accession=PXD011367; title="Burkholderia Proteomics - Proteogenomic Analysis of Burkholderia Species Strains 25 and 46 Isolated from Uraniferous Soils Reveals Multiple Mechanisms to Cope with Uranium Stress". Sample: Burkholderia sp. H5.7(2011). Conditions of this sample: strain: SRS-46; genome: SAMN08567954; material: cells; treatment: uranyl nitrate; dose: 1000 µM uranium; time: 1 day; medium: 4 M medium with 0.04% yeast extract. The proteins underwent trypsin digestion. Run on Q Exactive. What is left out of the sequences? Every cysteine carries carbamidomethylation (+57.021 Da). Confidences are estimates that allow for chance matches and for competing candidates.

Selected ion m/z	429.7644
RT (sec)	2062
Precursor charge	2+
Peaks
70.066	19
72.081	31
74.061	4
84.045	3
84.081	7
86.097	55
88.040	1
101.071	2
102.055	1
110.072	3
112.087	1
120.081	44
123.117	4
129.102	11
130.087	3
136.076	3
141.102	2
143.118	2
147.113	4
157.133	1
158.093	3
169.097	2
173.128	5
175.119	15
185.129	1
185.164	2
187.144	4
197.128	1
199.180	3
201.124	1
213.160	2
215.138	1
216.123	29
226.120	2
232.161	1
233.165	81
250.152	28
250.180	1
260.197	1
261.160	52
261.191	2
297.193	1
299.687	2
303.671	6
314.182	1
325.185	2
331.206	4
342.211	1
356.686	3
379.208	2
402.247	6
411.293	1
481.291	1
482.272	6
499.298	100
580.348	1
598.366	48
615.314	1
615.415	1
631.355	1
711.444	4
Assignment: FIVPAGVR
Estimated confidence: 99%
Mods: none
Theoretical neutral mass: 857.5123 Da
Error: +2.2 ppm
Explained intensity: 81%
Bonds covered: 6 of 7
Source protein: 3-phosphoshikimate 1-carboxyvinyltransferase (aroA, A0A1R1J4E2)
Measured neutral mass: 857.514 Da
Stretches of unproven order: G6-V7
Interpreted peaks:
499.298: y5
233.165: a2
86.097: L/I immonium
261.160: b2
598.366: y6
120.081: F immonium
72.081: V immonium
250.152: y5²⁺
70.066: P immonium
175.119: y1
402.247: y4
482.272: y5-NH3
331.206: y3
711.444: y7
158.093: y1-NH3
299.687: y6²⁺
226.120: PAG internal
141.102: PA-CO internal
325.185: VPAG internal
169.097: PA internal
185.164: IV-CO internal
213.160: IV internal
314.182: y3-NH3
197.128: VP internal
112.087: R-NH3 immonium